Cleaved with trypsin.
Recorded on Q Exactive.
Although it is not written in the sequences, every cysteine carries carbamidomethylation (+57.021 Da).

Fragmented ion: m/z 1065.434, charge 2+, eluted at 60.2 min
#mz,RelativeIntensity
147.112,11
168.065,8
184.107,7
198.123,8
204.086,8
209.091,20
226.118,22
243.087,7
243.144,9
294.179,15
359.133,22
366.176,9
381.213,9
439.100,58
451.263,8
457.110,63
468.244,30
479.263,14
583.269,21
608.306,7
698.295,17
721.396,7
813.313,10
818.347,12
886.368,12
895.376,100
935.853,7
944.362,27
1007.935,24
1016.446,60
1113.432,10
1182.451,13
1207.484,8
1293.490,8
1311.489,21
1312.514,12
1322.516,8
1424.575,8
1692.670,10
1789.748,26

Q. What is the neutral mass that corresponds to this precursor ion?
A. It is 2128.853 Da, since (m/z − 1.00728) × 2 gives that value.

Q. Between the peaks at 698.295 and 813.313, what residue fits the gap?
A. Observed 115.018, residue mass 115.027, matched to aspartate (D).

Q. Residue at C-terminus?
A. K = lysine.

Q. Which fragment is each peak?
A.
* 147.112 = y1 +K
* 294.179 = y2 +F
* 381.213 = y3 +S
* 468.244 = y4 +S
* 583.269 = y5 +D
* 698.295 = y6 +D
* 813.313 = y7 +D
* 1113.432 = y10 +GNE
* 944.362 = y17^2
* 243.144 = b2 +NK
* 608.306 = b6
* 721.396 = b7 +I
* 1182.451 = y11-98
* 1311.489 = y12-98
* 1424.575 = y13-98
* 818.347 = y15-98^2
* 1692.670 = y16-98
* 1789.748 = y17-98
* 895.376 = y17-98^2
* 935.853 = y17-17^2
* 226.118 = b2-17
* 1016.446 = parent-98^2
* 366.176 = internal-PGPN

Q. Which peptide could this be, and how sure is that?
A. NKPGPNIES(ph)GNEDDDSSFK
ID confidence: 99%